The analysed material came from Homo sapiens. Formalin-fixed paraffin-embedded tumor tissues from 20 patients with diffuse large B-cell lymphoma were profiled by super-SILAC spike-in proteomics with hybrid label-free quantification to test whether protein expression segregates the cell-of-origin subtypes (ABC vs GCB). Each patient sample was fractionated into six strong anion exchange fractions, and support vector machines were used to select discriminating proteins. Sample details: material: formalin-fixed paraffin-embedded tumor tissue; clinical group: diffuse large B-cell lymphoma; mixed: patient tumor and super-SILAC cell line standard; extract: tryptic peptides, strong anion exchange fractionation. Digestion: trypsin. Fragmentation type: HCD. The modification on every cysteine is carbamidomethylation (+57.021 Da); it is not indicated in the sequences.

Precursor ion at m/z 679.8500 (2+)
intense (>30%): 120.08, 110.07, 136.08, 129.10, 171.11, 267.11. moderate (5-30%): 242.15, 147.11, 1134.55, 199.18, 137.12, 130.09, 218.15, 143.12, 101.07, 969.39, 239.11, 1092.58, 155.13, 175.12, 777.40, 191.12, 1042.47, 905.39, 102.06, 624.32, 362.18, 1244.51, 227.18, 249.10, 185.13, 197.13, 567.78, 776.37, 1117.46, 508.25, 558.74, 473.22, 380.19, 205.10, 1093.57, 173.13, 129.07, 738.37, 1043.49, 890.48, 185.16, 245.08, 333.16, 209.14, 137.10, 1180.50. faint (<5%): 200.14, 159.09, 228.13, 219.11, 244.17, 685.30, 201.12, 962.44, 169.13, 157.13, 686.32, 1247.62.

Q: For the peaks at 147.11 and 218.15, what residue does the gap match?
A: The gap comes to 71.04. The residue that fits is alanine (A), residue mass 71.04.

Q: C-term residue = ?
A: K = lysine.

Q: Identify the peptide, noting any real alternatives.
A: HEIQIYEEVAK
Est. probability: 0.99
Lower-ranked matches: none

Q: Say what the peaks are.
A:
ion	m/z
y1 +K	147.11
y2 +A	218.15
y6	738.37
y9 +IQI	1092.58
b2 +HE	267.11
b3 +I	380.19
b4 +Q	508.25
b8	1042.47
y1-H2O	129.10
y1-NH3	130.09
y2-H2O	200.14
y2-NH3	201.12
b2-H2O	249.10
b3-H2O	362.18
a2	239.11
Imm-Q	101.07
Imm-E	102.06
Imm-H	110.07
Imm-Y	136.08

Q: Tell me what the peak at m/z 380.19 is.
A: m/z 380.19 is b3: the first 3 residues (HEI), charge 1+.

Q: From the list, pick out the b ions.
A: b2, b3, b4 and b8.

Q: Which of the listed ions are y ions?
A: y1, y2, y6 and y9.

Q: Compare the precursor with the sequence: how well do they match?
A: Theory gives m/z 679.8512; the error is then -1.7 ppm.